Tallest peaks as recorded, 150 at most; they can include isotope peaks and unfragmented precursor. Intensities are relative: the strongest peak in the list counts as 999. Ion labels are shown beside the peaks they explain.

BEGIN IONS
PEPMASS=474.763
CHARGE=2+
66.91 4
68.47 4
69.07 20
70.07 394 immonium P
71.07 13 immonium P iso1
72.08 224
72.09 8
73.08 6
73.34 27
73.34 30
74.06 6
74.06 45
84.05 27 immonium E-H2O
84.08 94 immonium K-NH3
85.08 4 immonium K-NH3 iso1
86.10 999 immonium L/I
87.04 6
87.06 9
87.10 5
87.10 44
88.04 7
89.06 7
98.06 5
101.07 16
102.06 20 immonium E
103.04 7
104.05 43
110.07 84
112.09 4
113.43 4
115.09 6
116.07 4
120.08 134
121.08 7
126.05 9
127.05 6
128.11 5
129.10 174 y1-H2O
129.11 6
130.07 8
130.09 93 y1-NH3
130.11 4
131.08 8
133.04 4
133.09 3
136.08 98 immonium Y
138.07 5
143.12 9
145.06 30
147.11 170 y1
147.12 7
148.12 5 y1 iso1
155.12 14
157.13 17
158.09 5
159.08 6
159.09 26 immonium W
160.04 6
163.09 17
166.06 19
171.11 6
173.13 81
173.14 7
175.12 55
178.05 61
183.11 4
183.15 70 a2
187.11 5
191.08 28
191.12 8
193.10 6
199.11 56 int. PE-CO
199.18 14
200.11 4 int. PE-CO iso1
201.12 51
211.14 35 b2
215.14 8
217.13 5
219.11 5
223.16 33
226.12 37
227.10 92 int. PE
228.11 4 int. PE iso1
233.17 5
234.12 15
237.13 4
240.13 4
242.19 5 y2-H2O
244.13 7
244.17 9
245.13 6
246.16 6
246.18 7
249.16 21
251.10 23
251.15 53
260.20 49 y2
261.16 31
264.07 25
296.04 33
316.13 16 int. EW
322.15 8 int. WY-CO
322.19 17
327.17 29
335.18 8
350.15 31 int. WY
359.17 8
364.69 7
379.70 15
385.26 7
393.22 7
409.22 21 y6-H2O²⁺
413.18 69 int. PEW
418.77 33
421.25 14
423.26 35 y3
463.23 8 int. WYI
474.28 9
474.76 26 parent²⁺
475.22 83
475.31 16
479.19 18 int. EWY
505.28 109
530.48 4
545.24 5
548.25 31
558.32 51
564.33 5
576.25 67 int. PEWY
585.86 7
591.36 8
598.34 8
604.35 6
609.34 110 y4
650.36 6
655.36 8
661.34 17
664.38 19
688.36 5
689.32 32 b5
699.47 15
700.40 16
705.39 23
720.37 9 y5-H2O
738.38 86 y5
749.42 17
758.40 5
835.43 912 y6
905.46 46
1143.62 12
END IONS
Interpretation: LPEWYIK
Conf.: 99%
Molecular formula: C48H69N9O11
Calculated monoisotopic mass: 947.5117 Da
Bonds covered: 6 of 6
Neutral mass: 947.511 Da

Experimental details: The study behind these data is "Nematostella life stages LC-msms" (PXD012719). The sample originates from Nematostella vectensis. Proteins were proteolysed with trypsin. Measurements were performed with Q Exactive as the instrument. Peaks come from MaxQuant's processed lists, in which most multiply charged fragments are given as 1+.